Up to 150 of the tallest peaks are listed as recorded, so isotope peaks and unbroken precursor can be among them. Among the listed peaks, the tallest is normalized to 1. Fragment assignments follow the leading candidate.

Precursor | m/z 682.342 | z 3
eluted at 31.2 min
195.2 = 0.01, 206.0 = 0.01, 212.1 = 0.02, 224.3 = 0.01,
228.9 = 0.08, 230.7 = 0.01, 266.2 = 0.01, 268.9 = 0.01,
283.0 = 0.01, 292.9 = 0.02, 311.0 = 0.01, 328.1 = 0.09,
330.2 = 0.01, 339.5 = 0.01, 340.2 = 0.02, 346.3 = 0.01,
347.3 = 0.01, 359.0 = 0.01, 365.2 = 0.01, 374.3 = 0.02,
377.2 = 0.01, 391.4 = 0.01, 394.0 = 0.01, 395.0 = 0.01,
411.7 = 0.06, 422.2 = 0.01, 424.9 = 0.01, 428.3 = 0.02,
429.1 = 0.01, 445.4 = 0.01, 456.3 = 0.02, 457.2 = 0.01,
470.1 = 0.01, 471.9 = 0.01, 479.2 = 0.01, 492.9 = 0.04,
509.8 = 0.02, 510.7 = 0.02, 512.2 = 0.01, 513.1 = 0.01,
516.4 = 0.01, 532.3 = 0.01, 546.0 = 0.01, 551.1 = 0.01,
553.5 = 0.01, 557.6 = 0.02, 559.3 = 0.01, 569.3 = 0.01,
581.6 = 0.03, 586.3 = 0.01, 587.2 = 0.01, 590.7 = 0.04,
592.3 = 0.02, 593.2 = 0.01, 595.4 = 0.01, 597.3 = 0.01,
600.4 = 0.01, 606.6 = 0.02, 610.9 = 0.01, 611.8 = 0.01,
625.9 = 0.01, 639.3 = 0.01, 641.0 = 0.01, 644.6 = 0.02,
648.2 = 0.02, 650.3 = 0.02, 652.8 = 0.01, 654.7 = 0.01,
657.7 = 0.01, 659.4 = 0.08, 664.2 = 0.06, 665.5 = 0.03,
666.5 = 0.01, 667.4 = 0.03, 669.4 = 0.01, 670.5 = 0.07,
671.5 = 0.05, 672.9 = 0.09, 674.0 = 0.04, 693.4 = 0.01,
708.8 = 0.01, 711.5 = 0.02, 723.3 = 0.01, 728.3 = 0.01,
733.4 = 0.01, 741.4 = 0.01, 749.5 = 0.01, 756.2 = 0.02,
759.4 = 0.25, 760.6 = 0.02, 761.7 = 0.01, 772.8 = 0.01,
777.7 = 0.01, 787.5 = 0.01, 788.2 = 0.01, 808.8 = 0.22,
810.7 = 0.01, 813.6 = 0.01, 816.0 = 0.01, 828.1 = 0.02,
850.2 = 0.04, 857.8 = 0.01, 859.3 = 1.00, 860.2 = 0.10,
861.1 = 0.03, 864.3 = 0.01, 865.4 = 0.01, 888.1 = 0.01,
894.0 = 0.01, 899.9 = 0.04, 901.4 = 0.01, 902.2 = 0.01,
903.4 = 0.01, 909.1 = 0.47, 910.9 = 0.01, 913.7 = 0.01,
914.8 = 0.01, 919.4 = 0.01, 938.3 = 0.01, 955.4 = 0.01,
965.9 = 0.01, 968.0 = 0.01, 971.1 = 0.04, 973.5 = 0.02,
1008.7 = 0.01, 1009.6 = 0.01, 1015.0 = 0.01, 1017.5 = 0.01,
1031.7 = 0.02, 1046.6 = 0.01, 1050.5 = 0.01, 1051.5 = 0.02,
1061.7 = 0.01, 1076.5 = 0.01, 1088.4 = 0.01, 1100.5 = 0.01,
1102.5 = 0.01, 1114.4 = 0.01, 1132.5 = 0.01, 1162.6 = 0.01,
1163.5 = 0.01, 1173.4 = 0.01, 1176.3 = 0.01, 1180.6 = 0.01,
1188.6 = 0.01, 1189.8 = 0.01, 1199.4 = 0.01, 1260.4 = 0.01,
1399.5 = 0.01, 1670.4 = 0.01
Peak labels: y11++ at 590.7; y12++ +H at 659.4; y14++ +TV at 759.4; y15++ +V at 808.8; y16++ +T at 859.3; y17++ +V at 909.1; b2+ +NN at 228.9; b3+ +V at 328.1; y17-H2O++ at 899.9
Peptide call: NNVTVTVHPAVGDFDGFQK
P(correct): 99%
PTMs: none
Formula: C91H137N25O29
Theoretical neutral mass: 2044.0014 Da
Backbone bonds with an ion: 6 of 18
Taxon: Akkermansia muciniphila
Order taken from the database: T6-V7, P9-K19

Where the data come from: Species: Akkermansia muciniphila ATCC BAA-835. The study asks whether Akkermansia muciniphila can grow on human milk and degrade human milk oligosaccharides using its mucin-degrading enzymes. Label-free proteomics compared cells grown in basal medium with purified mucin (15 h) against cells grown with 10% human milk (48 h), with 4 biological replicates each and each gel lane cut into three slices. Conditions of this sample: strain: Muc T (ATCC BAA-835); material: cells; genotype: wild type; medium: basal medium with 0.5% purified mucin; time: 15 h. For digestion, trypsin was used. Instrument = LTQ Orbitrap; fragmentation = CID. Fragments were measured at unit resolution, so match them within 0.5 m/z.